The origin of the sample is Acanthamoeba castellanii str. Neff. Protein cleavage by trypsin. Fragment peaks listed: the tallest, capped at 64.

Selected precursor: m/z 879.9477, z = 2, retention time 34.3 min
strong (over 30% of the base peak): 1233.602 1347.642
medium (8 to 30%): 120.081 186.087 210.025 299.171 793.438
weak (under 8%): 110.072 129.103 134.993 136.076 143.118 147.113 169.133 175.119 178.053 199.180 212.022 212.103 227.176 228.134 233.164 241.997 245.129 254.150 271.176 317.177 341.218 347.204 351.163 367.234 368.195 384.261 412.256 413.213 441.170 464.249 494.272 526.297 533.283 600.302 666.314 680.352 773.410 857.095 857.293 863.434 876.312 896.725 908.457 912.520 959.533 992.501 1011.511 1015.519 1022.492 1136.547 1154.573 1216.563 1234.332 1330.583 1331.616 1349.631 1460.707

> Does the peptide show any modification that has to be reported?
None to report.

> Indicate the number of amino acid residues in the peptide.
Residues: 15.

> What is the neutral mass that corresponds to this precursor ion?
1757.881 Da, i.e. (m/z − 1.00728) × 2.

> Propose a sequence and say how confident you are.
* ANLLNPNNDLFWTAR	very high, 99%

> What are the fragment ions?
- 175.119: y1
- 347.204: y3
- 533.283: y4
- 680.352: y5
- 793.438: y6
- 908.457: y7
- 1136.547: y9
- 1233.602: y10
- 1347.642: y11
- 186.087: b2
- 299.171: b3
- 412.256: b4
- 526.297: b5
- 271.176: a3
- 384.261: a4
- 199.180: LL-CO internal
- 212.103: NP internal
- 227.176: LL internal
- 228.134: NL internal
- 341.218: NLL internal
- 441.170: PNND internal
- 120.081: immonium F

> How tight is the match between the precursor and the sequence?
Compared with the calculated m/z (879.9497), the error amounts to -2.3 ppm.

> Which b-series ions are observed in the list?
b2, b3, b4 and b5.

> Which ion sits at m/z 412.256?
m/z: 412.256 | Ion: b4 | Description: the first 4 residues (ANLL), charge 1+